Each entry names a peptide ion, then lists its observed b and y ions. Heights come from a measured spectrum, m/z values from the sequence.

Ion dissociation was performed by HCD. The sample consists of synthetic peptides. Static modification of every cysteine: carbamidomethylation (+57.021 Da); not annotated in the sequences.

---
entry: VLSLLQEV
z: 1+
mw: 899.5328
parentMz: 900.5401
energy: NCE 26
ms2:
  - [213.160, 160, "b2"]
  - [300.192, 360, "b3"]
  - [375.187, 629, "y3"]
  - [413.276, 999, "b4"]
  - [488.271, 430, "y4"]
  - [526.360, 879, "b5"]
  - [654.419, 759, "b6"]
  - [688.388, 180, "y6"]
  - [783.461, 839, "b7"]

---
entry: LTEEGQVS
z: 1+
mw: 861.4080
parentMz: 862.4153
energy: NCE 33
ms2:
  - [106.050, 200, "y1"]
  - [205.118, 185, "y2"]
  - [215.139, 814, "b2"]
  - [344.182, 457, "b3"]
  - [473.224, 928, "b4"]
  - [530.246, 371, "b5"]
  - [658.304, 999, "b6"]
  - [757.373, 228, "b7"]

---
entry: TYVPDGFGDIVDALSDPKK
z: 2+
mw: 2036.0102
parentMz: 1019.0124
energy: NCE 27
ms2:
  - [265.118, 280, "b2"]
  - [364.187, 80, "b3"]
  - [372.261, 120, "y3"]
  - [487.287, 10, "y4"]
  - [574.320, 30, "y5"]
  - [687.404, 10, "y6"]
  - [731.383, 50, "y14++"]
  - [758.441, 50, "y7"]
  - [780.356, 10, "b7"]
  - [788.896, 10, "y15++"]
  - [837.423, 999, "y16++"]
  - [873.468, 30, "y8"]
  - [886.957, 220, "y17++"]
  - [972.536, 50, "y9"]
  - [1085.620, 30, "y10"]
  - [1200.647, 20, "y11"]
  - [1257.668, 80, "y12"]
  - [1404.737, 20, "y13"]
  - [1461.758, 40, "y14"]
  - [1576.785, 20, "y15"]
  - [1665.764, 10, "b16"]
  - [1673.838, 240, "y16"]

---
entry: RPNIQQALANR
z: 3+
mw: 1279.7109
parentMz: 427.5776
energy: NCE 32
ms2:
  - [175.119, 240, "y1"]
  - [237.145, 30, "y4++"]
  - [241.148, 30, "b4++"]
  - [254.161, 320, "b2"]
  - [289.162, 130, "y2"]
  - [305.177, 140, "b5++"]
  - [360.199, 809, "y3"]
  - [368.204, 779, "b3"]
  - [369.206, 220, "b6++"]
  - [404.725, 50, "b7++"]
  - [457.264, 10, "y8++"]
  - [473.283, 999, "y4"]
  - [481.288, 549, "b4"]
  - [544.320, 739, "y5"]
  - [609.347, 539, "b5"]
  - [672.379, 460, "y6"]
  - [737.405, 230, "b6"]
  - [800.437, 30, "y7"]
  - [808.442, 120, "b7"]

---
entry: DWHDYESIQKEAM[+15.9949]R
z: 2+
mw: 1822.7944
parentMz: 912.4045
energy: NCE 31
ms2:
  - [175.119, 190, "y1"]
  - [322.154, 40, "y2"]
  - [393.191, 190, "y3"]
  - [439.172, 809, "b3"]
  - [522.234, 170, "y4"]
  - [554.199, 859, "b4"]
  - [635.808, 50, "y10++"]
  - [650.329, 190, "y5"]
  - [693.322, 100, "y11++"]
  - [717.263, 270, "b5"]
  - [761.851, 999, "y12++"]
  - [778.388, 240, "y6"]
  - [846.305, 280, "b6"]
  - [854.891, 470, "y13++"]
  - [891.472, 100, "y7"]
  - [933.337, 110, "b7"]
  - [978.504, 390, "y8"]
  - [1046.421, 70, "b8"]
  - [1107.546, 250, "y9"]
  - [1174.480, 80, "b9"]
  - [1270.610, 350, "y10"]
  - [1302.575, 50, "b10"]
  - [1385.637, 390, "y11"]
  - [1431.618, 40, "b11"]
  - [1502.655, 30, "b12"]

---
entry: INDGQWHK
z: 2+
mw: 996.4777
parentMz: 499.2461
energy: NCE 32
ms2:
  - [147.113, 270, "y1"]
  - [228.134, 230, "b2"]
  - [284.172, 390, "y2"]
  - [328.169, 80, "y5++"]
  - [343.161, 70, "b3"]
  - [385.683, 80, "y6++"]
  - [442.704, 390, "y7++"]
  - [470.251, 210, "y3"]
  - [598.310, 60, "y4"]
  - [655.331, 519, "y5"]
  - [770.358, 669, "y6"]
  - [851.379, 30, "b7"]
  - [884.401, 999, "y7"]